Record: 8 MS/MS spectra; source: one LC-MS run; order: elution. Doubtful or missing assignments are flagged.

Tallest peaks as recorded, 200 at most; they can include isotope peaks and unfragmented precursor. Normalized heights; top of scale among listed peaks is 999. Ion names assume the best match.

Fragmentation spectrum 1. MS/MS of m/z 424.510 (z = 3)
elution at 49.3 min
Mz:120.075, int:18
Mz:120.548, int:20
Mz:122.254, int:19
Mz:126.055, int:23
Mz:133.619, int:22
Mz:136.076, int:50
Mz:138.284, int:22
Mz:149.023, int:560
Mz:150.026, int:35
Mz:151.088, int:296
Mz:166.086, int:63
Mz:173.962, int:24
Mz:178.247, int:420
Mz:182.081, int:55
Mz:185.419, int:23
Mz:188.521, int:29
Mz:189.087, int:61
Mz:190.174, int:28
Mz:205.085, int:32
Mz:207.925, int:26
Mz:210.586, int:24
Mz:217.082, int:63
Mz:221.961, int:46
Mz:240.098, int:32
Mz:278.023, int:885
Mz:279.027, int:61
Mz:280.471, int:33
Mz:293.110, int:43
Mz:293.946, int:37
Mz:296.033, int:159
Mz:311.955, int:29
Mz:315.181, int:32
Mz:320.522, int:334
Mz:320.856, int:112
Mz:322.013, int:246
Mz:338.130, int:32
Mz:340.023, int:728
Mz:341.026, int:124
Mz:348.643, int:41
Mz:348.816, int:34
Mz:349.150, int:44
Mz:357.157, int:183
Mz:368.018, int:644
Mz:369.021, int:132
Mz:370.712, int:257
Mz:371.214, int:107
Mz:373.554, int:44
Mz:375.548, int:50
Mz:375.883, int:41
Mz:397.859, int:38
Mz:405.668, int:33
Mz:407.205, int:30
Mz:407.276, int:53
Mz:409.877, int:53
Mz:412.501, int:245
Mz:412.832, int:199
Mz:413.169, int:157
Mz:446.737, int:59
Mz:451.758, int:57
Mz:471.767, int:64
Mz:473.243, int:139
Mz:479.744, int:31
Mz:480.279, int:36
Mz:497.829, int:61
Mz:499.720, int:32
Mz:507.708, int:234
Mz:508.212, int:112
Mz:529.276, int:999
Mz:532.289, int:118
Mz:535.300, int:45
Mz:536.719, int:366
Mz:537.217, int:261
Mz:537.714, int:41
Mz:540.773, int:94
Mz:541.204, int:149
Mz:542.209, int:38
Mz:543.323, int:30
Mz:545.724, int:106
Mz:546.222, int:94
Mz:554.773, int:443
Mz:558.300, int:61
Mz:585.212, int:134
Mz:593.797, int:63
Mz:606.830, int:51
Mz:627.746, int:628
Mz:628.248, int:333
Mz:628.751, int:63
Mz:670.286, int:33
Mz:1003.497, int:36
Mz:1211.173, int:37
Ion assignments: 136.076 immonium Y, 182.081 y1, 240.098 b2-H2O, 293.110 y4++, 348.643 y5-NH3++, 357.157 y5++, 405.668 y6-H2O++, 507.708 y7++, 508.212 y7++ iso1, 536.719 b8-H2O++, 537.217 b8-H2O++ iso1, 537.714 b8-H2O++ iso2, 541.204 b4-H2O, 542.209 b4-H2O iso1, 545.724 b8++, 546.222 b8++ iso1, 585.212 y4, 670.286 b5-NH3
Best match: QEWDKYCHY 90%
Monoisotopic mass: 1270.5077 Da
Cleavages seen: 4 of 8
Organism: Homo sapiens
Observed mass: 1270.508 Da

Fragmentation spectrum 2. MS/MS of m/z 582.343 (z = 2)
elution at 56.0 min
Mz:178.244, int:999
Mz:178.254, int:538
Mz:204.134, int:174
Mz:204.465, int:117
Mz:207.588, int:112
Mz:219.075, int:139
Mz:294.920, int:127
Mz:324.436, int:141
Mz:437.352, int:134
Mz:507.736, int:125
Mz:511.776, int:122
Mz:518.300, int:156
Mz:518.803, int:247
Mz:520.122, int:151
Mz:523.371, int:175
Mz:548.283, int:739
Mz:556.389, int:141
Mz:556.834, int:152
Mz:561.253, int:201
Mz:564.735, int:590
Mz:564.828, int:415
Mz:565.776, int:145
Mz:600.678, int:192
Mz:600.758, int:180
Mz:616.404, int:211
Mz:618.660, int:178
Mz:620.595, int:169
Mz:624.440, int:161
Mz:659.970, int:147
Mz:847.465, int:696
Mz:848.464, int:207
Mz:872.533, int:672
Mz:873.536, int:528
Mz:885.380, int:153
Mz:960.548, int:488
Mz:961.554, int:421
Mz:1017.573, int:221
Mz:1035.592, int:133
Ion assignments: 204.134 y2, 548.283 b4, 616.404 y6, 847.465 b7, 848.464 b7 iso1, 960.548 b8, 961.554 b8 iso1, 1017.573 b9
Best match: RYLDVSILGK 90%
Monoisotopic mass: 1162.6710 Da
Cleavages seen: 4 of 9
Organism: Homo sapiens
Observed mass: 1162.671 Da

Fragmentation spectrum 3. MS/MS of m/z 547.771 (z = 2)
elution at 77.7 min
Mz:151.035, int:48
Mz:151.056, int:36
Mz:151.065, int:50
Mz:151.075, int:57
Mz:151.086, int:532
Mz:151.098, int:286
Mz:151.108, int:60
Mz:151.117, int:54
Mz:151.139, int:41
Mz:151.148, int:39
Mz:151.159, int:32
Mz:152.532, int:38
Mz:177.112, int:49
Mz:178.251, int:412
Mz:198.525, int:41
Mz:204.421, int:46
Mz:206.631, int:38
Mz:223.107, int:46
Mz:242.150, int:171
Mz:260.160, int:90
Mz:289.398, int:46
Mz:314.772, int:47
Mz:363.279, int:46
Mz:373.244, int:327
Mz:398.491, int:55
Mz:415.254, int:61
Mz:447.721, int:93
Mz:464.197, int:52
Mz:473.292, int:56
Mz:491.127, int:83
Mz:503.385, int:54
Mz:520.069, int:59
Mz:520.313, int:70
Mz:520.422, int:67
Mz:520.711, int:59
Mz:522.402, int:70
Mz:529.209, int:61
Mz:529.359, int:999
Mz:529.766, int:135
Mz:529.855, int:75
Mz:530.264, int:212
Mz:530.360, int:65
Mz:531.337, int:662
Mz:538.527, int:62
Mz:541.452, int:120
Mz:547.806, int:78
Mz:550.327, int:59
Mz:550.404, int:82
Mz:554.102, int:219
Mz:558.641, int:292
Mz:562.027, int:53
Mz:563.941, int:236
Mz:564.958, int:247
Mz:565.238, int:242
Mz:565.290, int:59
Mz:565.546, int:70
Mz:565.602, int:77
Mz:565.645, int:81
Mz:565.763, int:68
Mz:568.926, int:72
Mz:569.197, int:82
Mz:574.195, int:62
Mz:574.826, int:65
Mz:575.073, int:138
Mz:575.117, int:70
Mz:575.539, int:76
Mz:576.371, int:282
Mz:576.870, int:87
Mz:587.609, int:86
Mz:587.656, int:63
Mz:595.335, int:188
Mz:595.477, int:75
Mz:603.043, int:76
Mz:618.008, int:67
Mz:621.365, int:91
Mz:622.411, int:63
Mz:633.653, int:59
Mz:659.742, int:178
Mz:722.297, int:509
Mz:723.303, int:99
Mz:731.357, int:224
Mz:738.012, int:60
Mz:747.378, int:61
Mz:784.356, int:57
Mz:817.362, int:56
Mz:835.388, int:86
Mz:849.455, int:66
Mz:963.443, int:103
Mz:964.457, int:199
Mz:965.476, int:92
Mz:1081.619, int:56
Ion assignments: 242.150 y2-H2O, 260.160 y2, 373.244 y3, 520.313 y4, 621.365 y5, 722.297 b6, 723.303 b6 iso1, 817.362 b7-H2O, 835.388 b7, 963.443 b8
Best match: EESQTFLQL 90%
Monoisotopic mass: 1093.5292 Da
Cleavages seen: 5 of 8
Organism: Homo sapiens
Observed mass: 1093.527 Da

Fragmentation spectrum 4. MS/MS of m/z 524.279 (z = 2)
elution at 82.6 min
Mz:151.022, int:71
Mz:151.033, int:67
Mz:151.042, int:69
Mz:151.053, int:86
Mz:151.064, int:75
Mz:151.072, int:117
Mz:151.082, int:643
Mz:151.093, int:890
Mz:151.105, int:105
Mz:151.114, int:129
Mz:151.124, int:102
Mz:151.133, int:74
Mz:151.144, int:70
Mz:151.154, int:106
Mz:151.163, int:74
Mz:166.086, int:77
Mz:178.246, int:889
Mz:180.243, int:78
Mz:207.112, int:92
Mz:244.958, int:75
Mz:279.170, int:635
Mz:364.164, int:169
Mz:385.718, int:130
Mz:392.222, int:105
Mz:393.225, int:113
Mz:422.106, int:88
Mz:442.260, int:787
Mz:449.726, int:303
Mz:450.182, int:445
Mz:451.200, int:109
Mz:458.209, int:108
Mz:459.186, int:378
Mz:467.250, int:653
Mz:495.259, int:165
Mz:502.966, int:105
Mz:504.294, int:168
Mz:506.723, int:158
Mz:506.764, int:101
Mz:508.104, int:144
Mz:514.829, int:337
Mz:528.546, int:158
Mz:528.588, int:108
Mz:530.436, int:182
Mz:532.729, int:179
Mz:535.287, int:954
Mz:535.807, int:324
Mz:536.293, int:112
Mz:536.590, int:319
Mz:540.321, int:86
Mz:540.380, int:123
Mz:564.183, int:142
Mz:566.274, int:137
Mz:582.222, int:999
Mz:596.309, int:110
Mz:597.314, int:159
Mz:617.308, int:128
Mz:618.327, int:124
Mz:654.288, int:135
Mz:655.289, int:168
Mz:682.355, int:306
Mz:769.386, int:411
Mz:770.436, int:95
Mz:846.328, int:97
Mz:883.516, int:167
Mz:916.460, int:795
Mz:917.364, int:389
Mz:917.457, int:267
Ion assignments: 279.170 y2, 449.726 b8-H2O++, 495.259 y4-H2O, 535.287 b5, 536.293 b5 iso1, 682.355 b6, 769.386 b7, 916.460 b8, 917.457 b8 iso1
Best match: KYSGVFSFL 98%
Monoisotopic mass: 1046.5437 Da
Cleavages seen: 4 of 8
Organism: Homo sapiens
Observed mass: 1046.543 Da

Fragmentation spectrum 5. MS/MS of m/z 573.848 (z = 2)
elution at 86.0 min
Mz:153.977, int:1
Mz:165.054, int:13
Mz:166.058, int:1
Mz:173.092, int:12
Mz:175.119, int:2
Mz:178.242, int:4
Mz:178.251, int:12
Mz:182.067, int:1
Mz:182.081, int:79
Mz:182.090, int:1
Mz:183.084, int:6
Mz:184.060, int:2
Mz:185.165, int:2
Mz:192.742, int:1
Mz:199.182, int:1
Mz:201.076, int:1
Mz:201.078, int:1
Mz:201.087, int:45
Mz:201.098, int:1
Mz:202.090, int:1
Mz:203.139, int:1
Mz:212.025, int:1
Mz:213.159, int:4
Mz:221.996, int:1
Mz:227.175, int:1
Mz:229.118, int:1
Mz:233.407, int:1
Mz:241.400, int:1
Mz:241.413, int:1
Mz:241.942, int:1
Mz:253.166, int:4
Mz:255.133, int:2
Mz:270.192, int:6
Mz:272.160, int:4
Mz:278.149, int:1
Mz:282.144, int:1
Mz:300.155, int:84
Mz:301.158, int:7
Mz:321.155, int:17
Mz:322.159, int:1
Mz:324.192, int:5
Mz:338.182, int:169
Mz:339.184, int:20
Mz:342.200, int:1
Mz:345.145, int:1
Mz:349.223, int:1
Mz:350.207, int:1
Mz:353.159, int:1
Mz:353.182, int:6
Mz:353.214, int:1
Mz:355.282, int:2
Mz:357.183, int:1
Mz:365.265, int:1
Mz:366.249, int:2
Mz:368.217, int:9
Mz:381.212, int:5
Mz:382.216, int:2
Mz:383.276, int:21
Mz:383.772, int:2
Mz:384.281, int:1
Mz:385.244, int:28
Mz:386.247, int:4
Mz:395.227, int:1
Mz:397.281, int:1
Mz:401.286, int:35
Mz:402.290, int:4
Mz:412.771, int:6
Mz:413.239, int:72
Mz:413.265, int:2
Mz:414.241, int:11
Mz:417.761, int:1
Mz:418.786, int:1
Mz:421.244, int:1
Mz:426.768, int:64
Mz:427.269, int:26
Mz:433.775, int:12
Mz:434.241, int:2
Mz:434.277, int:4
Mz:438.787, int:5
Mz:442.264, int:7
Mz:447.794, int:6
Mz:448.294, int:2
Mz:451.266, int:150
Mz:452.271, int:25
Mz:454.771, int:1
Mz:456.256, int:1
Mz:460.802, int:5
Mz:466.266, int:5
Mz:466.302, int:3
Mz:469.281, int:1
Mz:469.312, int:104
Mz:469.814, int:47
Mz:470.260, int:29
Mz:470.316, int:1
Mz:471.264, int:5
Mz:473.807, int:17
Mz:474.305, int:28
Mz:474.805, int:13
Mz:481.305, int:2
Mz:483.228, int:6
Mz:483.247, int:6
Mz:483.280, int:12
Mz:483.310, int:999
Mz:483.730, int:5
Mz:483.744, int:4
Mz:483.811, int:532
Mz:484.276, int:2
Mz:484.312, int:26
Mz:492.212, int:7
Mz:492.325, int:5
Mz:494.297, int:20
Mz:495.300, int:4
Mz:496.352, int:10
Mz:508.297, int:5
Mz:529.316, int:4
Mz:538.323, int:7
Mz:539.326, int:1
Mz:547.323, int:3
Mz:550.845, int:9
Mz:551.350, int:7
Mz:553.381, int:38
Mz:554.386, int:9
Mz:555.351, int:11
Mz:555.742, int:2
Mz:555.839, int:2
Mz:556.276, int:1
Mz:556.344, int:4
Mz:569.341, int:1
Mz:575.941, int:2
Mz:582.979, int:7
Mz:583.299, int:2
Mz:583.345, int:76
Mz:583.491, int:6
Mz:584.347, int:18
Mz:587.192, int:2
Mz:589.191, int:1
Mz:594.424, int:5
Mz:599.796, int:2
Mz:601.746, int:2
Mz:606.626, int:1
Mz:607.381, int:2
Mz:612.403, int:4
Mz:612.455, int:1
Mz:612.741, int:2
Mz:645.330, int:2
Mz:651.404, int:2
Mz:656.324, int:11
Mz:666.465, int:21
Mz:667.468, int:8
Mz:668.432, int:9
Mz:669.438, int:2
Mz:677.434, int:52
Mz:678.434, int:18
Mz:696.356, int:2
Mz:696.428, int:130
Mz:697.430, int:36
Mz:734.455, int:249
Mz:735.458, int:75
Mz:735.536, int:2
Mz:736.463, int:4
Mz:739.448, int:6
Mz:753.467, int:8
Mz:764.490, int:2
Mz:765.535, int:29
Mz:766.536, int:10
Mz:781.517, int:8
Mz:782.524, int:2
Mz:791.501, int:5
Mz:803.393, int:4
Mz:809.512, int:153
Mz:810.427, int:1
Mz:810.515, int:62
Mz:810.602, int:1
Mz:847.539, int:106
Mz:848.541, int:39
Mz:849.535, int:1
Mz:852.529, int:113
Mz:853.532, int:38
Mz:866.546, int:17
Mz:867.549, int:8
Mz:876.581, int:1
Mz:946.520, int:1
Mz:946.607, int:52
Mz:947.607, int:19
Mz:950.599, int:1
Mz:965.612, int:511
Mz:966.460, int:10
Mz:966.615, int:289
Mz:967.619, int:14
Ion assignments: 173.092 a2, 182.081 y1, 183.084 y1 iso1, 185.165 internal VL-CO, 199.182 internal LI-CO, 201.087 b2, 202.090 b2 iso1, 213.159 internal VL, 227.175 internal LI, 229.118 internal EV, 270.192 internal LR, 272.160 a3, 282.144 b3-H2O, 300.155 b3, 301.158 b3 iso1, 321.155 y2-NH3, 322.159 y2-NH3 iso1, 324.192 internal EVL-H2O, 338.182 y2, 339.184 y2 iso1, 342.200 internal EVL, 383.276 internal ILR, 384.281 internal ILR iso1, 385.244 a4, 386.247 a4 iso1, 395.227 b4-H2O, 397.281 internal LGLI, 413.239 b4, 414.241 b4 iso1, 434.241 y3-NH3, 442.264 a5, 451.266 y3, 452.271 y3 iso1, 470.260 b5, 471.264 b5 iso1, 473.807 y8++, 474.305 b9-H2O++, 474.805 b9-H2O++ iso1, 483.310 b9++, 483.811 b9++ iso1, 484.312 b9++ iso2, 538.323 y9++, 547.323 y4-NH3, 555.351 a6, 583.345 b6, 584.347 b6 iso1, 668.432 a7, 669.438 a7 iso1, 677.434 y5, 678.434 y5 iso1, 696.428 b7, 697.430 b7 iso1, 734.455 y6, 735.458 y6 iso1, 736.463 y6 iso2, 781.517 a8, 782.524 a8 iso1, 791.501 b8-H2O, 809.512 b8, 810.515 b8 iso1, 847.539 y7, 848.541 y7 iso1, 946.607 y8, 947.607 y8 iso1, 965.612 b9, 966.615 b9 iso1, 967.619 b9 iso2
Best match: AEVLGLILRY 99%
Monoisotopic mass: 1145.6808 Da
Cleavages seen: 9 of 9
Organism: Homo sapiens
Observed mass: 1145.681 Da

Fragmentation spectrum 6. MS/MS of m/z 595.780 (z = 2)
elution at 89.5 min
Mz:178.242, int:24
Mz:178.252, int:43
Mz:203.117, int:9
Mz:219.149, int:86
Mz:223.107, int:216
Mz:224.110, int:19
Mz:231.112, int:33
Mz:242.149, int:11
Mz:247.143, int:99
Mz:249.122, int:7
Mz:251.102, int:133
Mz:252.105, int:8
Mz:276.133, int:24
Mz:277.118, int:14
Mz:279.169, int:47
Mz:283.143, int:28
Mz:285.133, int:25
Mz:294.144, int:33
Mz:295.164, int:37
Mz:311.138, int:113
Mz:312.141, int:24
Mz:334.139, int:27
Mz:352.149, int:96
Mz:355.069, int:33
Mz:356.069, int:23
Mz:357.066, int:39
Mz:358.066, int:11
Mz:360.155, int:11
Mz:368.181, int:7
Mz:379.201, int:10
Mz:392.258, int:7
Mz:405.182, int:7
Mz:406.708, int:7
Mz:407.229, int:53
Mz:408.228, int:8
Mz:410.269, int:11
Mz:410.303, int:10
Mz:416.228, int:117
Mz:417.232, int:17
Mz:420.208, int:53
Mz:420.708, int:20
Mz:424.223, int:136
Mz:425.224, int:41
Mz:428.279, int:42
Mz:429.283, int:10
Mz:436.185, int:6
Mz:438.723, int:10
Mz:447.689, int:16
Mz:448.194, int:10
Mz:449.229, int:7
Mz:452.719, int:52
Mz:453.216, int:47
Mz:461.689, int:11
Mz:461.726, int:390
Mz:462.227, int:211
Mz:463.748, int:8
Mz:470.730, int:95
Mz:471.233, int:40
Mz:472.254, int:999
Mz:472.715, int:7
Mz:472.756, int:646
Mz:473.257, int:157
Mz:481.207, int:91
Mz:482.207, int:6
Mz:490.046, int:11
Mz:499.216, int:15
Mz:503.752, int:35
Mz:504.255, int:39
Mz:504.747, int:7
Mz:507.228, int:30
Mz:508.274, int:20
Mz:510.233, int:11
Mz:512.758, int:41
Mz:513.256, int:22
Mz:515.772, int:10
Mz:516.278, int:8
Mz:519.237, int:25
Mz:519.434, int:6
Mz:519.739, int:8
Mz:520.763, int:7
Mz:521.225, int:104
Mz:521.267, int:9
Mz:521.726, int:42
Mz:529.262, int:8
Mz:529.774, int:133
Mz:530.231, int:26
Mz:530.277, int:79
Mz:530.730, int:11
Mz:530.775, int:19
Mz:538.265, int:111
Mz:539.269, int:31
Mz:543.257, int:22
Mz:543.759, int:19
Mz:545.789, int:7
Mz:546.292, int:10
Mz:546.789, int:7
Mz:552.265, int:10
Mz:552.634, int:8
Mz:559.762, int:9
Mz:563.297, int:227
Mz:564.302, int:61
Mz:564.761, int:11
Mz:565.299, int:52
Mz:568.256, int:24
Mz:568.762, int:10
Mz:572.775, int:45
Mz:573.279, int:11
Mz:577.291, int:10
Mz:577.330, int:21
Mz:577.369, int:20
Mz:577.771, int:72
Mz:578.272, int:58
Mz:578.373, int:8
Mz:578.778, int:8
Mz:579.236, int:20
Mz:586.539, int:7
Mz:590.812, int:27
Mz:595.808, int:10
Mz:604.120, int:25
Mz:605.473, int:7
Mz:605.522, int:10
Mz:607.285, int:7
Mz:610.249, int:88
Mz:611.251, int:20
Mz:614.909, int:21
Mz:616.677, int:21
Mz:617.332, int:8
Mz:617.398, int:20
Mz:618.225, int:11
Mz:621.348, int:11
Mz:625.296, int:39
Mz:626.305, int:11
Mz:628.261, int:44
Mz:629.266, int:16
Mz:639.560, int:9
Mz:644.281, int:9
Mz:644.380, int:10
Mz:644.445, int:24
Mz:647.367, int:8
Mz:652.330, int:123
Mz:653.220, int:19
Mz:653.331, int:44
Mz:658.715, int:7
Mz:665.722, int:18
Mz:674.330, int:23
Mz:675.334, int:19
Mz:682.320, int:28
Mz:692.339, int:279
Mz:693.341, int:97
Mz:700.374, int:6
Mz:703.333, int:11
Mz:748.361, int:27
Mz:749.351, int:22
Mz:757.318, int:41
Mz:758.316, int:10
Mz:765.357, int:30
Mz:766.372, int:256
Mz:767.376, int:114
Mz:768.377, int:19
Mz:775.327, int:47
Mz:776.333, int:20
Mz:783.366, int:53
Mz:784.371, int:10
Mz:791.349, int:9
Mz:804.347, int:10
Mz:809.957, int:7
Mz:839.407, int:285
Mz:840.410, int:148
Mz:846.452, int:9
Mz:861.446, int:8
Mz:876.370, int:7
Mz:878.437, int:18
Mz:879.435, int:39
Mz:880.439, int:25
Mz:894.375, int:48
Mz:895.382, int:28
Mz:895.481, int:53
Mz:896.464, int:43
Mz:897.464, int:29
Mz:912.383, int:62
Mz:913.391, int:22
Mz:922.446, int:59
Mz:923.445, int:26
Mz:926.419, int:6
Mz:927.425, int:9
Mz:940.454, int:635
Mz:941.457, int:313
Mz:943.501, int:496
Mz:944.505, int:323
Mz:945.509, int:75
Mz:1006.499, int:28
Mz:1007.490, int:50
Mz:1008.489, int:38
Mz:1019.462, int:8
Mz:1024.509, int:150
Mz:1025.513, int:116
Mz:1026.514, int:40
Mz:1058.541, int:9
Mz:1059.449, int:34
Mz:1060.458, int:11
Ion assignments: 223.107 a2, 224.110 a2 iso1, 231.112 internal TF-H2O, 249.122 internal TF, 251.102 b2, 252.105 b2 iso1, 277.118 internal FE, 279.169 y2, 285.133 internal FH, 334.139 b3-H2O, 352.149 b3, 416.228 y3, 417.232 y3 iso1, 420.208 y6++, 420.708 y6++ iso1, 447.689 b7-H2O++, 448.194 b7-H2O++ iso1, 461.726 y7-H2O++, 462.227 y7-H2O++ iso1, 470.730 y7++, 471.233 y7++ iso1, 481.207 b4-H2O, 482.207 b4-H2O iso1, 499.216 b4, 521.225 b8-H2O++, 521.726 b8-H2O++ iso1, 530.231 b8++, 530.730 b8++ iso1, 543.257 y8-H2O++, 543.759 y8-H2O++ iso1, 552.265 y8++, 563.297 y4, 564.302 y4 iso1, 610.249 b5-H2O, 611.251 b5-H2O iso1, 628.261 b5, 629.266 b5 iso1, 674.330 y5-H2O, 675.334 y5-H2O iso1, 692.339 y5, 693.341 y5 iso1, 757.318 b6-H2O, 758.316 b6-H2O iso1, 775.327 b6, 776.333 b6 iso1, 839.407 y6, 840.410 y6 iso1, 894.375 b7-H2O, 895.382 b7-H2O iso1, 912.383 b7, 913.391 b7 iso1, 922.446 y7-H2O, 923.445 y7-H2O iso1, 940.454 y7, 941.457 y7 iso1, 1059.449 b8, 1060.458 b8 iso1
Best match: SYTFEFHFL 99%
Monoisotopic mass: 1189.5444 Da
Cleavages seen: 8 of 8
Organism: Homo sapiens
Observed mass: 1189.545 Da
Apparently also in the isolation window: VFPFRTFYL [z=2] - 247.143 b2, 295.164 y2, 647.367 b5, 846.452 y6, 895.481 b7, 943.501 y7, 1058.541 b8

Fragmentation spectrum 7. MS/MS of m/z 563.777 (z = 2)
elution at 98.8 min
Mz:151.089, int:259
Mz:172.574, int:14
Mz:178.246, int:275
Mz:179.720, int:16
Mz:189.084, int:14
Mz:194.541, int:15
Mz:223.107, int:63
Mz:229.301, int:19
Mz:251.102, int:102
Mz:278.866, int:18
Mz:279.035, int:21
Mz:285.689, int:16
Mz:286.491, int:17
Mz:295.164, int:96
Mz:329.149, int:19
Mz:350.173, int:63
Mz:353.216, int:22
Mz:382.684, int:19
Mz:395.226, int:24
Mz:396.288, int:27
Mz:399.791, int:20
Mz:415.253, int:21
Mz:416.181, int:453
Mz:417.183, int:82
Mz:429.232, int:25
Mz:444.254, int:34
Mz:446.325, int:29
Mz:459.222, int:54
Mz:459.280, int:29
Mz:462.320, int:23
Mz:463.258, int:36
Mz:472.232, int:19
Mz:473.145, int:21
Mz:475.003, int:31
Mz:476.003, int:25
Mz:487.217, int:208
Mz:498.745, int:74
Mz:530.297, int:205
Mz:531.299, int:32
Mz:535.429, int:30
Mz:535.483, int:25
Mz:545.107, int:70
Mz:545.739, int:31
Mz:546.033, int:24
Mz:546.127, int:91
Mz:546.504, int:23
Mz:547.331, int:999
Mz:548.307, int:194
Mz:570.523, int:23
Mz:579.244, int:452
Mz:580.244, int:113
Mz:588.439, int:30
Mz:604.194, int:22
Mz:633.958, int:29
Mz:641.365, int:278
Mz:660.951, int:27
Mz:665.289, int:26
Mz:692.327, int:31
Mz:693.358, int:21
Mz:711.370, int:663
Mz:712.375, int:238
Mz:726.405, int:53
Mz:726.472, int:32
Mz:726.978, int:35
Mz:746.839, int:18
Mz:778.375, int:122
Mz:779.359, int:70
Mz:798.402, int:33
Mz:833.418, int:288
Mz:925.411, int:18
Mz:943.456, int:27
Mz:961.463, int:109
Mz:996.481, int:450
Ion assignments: 329.149 y2, 416.181 y3, 417.183 y3 iso1, 530.297 b5-H2O, 531.299 b5-H2O iso1, 548.307 b5, 579.244 y4, 580.244 y4 iso1, 692.327 y5, 693.358 b6-H2O, 711.370 b6, 712.375 b6 iso1, 779.359 y6, 798.402 b7, 943.456 b8-H2O, 961.463 b8
Best match: AYISLYSYF 99%
Monoisotopic mass: 1125.5383 Da
Cleavages seen: 6 of 8
Organism: Homo sapiens
Observed mass: 1125.539 Da

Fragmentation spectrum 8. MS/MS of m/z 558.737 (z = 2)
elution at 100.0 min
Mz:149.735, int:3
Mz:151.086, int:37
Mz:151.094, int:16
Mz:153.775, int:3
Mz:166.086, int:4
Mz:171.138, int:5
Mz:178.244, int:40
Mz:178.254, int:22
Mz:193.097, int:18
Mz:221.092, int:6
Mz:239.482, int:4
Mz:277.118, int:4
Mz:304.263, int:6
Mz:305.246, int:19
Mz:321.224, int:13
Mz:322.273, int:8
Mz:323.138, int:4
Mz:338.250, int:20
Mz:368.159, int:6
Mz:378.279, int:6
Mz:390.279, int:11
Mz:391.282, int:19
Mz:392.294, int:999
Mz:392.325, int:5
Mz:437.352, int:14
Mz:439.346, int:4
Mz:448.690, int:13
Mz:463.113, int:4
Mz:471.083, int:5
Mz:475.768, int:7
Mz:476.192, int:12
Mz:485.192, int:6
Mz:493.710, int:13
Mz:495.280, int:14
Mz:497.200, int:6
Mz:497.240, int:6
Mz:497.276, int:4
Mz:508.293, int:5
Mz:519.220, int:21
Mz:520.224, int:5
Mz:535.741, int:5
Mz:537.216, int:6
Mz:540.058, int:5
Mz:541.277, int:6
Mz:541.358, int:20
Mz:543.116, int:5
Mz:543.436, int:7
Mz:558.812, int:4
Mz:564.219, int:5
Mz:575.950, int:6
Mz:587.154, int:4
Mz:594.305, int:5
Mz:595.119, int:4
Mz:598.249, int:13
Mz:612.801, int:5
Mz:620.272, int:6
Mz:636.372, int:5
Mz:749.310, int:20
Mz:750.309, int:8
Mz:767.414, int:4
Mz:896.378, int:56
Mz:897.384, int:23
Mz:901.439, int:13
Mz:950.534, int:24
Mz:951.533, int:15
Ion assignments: 193.097 a2, 221.092 b2, 368.159 b3, 497.200 b4, 620.272 y6, 749.310 y7, 750.309 y7 iso1, 896.378 b8, 897.384 b8 iso1
Best match: GYFEDVANAM 60%
Observed mass: 1115.459 Da

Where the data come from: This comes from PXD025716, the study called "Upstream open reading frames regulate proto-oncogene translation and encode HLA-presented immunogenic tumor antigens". Source species: Homo sapiens. No protease was added before measurement. Which fragmentation method? CID.